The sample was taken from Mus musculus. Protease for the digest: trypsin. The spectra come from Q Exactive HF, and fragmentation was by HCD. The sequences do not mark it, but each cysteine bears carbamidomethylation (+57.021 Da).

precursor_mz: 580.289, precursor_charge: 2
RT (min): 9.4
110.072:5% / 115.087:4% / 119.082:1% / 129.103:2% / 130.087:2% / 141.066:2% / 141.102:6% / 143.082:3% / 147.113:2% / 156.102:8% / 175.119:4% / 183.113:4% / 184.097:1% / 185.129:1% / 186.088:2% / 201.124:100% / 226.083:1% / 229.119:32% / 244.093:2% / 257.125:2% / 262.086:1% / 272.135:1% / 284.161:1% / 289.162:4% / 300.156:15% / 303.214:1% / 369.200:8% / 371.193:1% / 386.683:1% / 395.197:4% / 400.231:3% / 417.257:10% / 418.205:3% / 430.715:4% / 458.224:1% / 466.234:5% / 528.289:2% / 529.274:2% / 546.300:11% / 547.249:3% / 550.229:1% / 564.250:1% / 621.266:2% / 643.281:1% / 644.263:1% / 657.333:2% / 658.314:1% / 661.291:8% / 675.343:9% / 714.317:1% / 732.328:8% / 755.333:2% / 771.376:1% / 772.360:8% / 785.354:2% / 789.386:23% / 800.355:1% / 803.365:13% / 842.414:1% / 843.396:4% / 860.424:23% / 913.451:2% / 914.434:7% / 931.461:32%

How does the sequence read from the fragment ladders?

The precursor, m/z 580.289 with charge state 2+, has neutral mass 1158.563 Da.

y ladder (C-terminus first), start = water + proton (19.018):
y1 147.113: +128.095 = K
y2 303.214: +156.101 = R
y3 417.257: +114.043 = N
y4 546.300: +129.043 = E
y5 675.343: +129.043 = E
y6 789.386: +114.043 = N
y7 860.424: +71.038 = A
y8 931.461: +71.037 = A
From the last y ion to the whole peptide (MH+): 228.11 = a gap that could be D + L/I, or E + V, or M + P

b series | from N-terminus | start H+ (1.007):
b2 229.119: +228.112 = a gap that could be D + L/I, or E + V, or M + P
b3 300.156: +71.037 = A
b4 371.193: +71.037 = A

Result: <gap 228.112>AANEENRK, incomplete where a mass is shown.

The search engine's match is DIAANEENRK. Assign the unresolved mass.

228.112: DI, 228.111 by calculation
The peptide's calculated mass is 1158.563 Da.

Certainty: 0.99
Fragment matches: 115.09 [int(AA-28)], 129.10 [y1-18], 130.09 [y1-17], 143.08 [int(AA)], 147.11 [y1], 185.13 [int(IA)], 186.09 [int(AN)], 201.12 [a2], 226.08 [int(NE-18)], 229.12 [b2], 244.09 [int(NE)], 257.13 [int(AAN)], 300.16 [b3], 303.21 [y2], 371.19 [b4], 386.68 [y6-17^2+], 395.20 [y6^2+], 400.23 [y3-17], 417.26 [y3], 430.72 [y7^2+], 466.23 [y8^2+], 528.29 [y4-18], 529.27 [y4-17], 546.30 [y4], 657.33 [y5-18], 658.31 [y5-17], 675.34 [y5], 771.38 [y6-18], 772.36 [y6-17], 789.39 [y6], 842.41 [y7-18], 843.40 [y7-17], 860.42 [y7], 913.45 [y8-18], 914.43 [y8-17], 931.46 [y8]